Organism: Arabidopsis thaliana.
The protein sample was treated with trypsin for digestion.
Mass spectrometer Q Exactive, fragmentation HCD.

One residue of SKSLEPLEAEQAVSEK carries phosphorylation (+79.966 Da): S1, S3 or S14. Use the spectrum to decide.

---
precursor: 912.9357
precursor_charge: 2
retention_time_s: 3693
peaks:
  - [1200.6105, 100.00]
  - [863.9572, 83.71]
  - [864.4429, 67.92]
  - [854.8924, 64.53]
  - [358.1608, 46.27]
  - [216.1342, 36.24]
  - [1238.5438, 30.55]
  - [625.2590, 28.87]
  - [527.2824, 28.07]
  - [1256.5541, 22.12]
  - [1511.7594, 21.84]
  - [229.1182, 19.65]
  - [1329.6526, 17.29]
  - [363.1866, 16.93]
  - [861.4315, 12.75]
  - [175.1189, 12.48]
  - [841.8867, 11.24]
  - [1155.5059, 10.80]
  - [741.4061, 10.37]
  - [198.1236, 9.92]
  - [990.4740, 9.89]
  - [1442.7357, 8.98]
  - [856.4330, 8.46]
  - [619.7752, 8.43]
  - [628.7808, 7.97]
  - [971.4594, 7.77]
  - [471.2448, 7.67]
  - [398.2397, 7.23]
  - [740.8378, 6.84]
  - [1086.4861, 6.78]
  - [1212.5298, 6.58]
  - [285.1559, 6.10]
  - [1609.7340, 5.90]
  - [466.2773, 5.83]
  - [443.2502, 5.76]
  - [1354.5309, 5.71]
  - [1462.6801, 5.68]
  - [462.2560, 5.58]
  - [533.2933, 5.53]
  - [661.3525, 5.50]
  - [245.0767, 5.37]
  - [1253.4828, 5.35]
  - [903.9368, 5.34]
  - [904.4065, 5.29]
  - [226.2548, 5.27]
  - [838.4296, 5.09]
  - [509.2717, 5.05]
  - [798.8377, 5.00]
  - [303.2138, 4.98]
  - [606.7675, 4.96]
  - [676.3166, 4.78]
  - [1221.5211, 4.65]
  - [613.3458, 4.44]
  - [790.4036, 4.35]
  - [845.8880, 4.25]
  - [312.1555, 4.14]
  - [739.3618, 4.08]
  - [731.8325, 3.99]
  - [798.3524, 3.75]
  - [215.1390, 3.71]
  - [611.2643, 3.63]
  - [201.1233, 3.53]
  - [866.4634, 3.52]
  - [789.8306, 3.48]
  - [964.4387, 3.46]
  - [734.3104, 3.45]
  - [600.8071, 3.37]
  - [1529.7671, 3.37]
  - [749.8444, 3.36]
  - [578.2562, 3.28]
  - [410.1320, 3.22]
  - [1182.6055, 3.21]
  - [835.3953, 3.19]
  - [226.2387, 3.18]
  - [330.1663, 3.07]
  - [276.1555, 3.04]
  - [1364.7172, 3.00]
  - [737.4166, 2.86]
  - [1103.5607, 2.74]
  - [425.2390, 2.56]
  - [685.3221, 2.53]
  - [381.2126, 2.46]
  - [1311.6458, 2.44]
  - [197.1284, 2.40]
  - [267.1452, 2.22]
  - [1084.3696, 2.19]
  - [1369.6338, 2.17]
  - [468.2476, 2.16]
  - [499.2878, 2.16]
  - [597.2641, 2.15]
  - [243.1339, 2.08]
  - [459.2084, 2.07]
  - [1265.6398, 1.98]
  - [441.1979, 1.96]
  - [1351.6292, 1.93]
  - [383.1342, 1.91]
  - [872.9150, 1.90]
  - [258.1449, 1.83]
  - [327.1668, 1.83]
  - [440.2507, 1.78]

b2 at 216.1342 and y14 at 1609.7340 can be explained by S3 but not by S1. Localization to S3 is in line with b5 at 625.2590, y11 at 1200.6105 and y12 at 1329.6526; localization to S14 is not. Modified at S3: SKS[+79.9663]LEPLEAEQAVSEK.

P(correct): 85%
Could also be: S[+79.9663]KSLEPLEAEQAVSEK (prob. 10%)
Peak labels, assuming the first: b2-H2O (198.12) | int(LE-CO) (215.14) | b2 (216.13) | int(LE) (243.13) | y2-H2O (258.14) | y2 (276.16) | b3-H3PO4 (285.16) | y3 (363.19) | b3 (383.13) | b4-H3PO4 (398.24) | int(S[+79.9663]LE) (410.13) | y4 (462.26) | b5-H3PO4 (527.28) | y5 (533.29) | a5 (597.26) | y11 2+ (600.81) | b5 (625.26) | y6 (661.35) | b7-H3PO4 (737.42) | b7 (835.40) | y8 (861.43) | b8-H3PO4 (866.46) | precursor-H2O 2+ (903.94) | b8 (964.44) | y9 (990.47) | y10 (1103.56) | y11-H2O (1182.61) | y11 (1200.61) | b12-H3PO4 (1265.64) | y12-H2O (1311.65) | y12 (1329.65) | b13-H3PO4 (1364.72) | y13 (1442.74) | b13 (1462.68) | y14-H3PO4 (1511.76) | y14 (1609.73)